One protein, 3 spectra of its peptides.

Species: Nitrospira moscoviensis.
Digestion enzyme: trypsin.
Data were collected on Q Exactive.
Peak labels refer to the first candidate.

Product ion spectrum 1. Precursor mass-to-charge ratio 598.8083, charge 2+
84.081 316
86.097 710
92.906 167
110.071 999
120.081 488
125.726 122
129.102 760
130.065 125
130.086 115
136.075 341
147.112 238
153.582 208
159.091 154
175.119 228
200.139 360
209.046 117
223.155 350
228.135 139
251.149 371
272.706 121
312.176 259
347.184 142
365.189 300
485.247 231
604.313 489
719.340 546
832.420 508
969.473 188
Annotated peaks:
175.119 y1
604.313 y5
719.340 y6
832.420 y7
969.473 y8
485.247 y8++
228.135 b2
365.189 b3
347.184 b3-H2O
200.139 a2
223.155 LH-CO internal
251.149 LH internal
86.097 Imm-L/I
110.071 Imm-H
159.091 Imm-W
Proposed peptides:
1. NLHIN(deam)AWATR, 99%

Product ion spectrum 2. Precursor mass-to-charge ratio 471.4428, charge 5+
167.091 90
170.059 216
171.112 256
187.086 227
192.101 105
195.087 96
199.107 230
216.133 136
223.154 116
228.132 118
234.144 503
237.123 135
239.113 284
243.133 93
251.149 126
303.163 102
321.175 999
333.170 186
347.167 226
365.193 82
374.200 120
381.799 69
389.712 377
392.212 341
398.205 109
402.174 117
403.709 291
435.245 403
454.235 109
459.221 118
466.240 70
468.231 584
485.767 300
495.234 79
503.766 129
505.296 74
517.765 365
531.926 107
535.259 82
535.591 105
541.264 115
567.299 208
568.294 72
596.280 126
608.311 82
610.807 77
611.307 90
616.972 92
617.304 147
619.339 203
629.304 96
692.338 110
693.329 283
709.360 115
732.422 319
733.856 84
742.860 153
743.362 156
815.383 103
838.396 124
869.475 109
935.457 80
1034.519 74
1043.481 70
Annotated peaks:
234.144 y2
321.175 y3
392.212 y4
505.296 y5
619.339 y6
732.422 y7
869.475 y8
435.245 y8++
485.767 y9++
567.299 y10++
199.107 b2
693.329 b6
347.167 b6++
403.709 b7++
935.457 b8
468.231 b8++
1034.519 b9
517.765 b9++
610.807 b10++
692.338 b11++
742.860 b12++
541.264 b13+++
616.972 b15+++
216.133 y2-H2O
303.163 y3-H2O
374.200 y4-H2O
459.221 b8-H2O++
733.856 b12-H2O++
171.112 a2
223.154 HI-CO internal
228.132 LN internal
239.113 TH internal
243.133 IE internal
251.149 HI internal
365.193 HLN internal
402.174 YTH internal
466.240 THLN internal
611.307 b10++ isotope
617.304 b15+++ isotope
743.362 b12++ isotope
Proposed peptides:
1. PTKNDHIEVWYTHLNLASSK, 99%

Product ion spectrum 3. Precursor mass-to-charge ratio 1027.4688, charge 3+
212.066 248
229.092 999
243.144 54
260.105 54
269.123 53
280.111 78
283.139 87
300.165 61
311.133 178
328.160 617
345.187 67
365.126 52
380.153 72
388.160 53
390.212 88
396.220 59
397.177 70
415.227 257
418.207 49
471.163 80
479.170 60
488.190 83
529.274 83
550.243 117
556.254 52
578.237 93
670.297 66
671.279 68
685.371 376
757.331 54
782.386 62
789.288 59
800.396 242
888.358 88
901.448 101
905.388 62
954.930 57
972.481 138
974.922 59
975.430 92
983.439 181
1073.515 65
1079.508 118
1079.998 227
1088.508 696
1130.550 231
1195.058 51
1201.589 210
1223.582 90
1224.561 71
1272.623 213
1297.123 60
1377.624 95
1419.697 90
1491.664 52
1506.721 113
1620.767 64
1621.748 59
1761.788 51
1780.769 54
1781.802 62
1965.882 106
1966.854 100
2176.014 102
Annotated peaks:
415.227 y4
529.274 y5
685.371 y6
800.396 y7
901.448 y8
972.481 y9
1130.550 y11
1201.589 y12
1272.623 y13
1419.697 y14
1506.721 y15
1620.767 y16
954.930 y19++
1965.882 y20
983.439 y20++
2176.014 y22
1088.508 y22++
1195.058 y25++
1223.582 y26++
229.092 b2
328.160 b3
488.190 b4
905.388 b9
243.144 y2-H2O
974.922 y20-NH3++
1079.508 y22-H2O++
1079.998 y22-NH3++
212.066 b2-NH3
311.133 b3-NH3
471.163 b4-NH3
789.288 b8-NH3
888.358 b9-NH3
300.165 a3
260.105 VC(cam) internal
269.123 NPG internal
365.126 C(cam)FG internal
396.220 PIGGA internal
556.254 PIGGAC(cam) internal
975.430 y20-NH3++ isotope
Proposed peptides:
1. NNVC(cam)FGGGVPIGGAC(cam)NSFAAGTATN(deam)RNPGNK, 95%

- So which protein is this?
  Alginate export domain-containing protein (NITMOv2_4425, A0A0K2GIM6).

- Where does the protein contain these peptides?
  NNVCFGGGVPIGGACNSFAAGTATNRNPGNK (91-121), NLHINAWATR (385-394), PTKNDHIEVWYTHLNLASSK (473-492).

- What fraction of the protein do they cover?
  Coverage 11% (61/568 residues).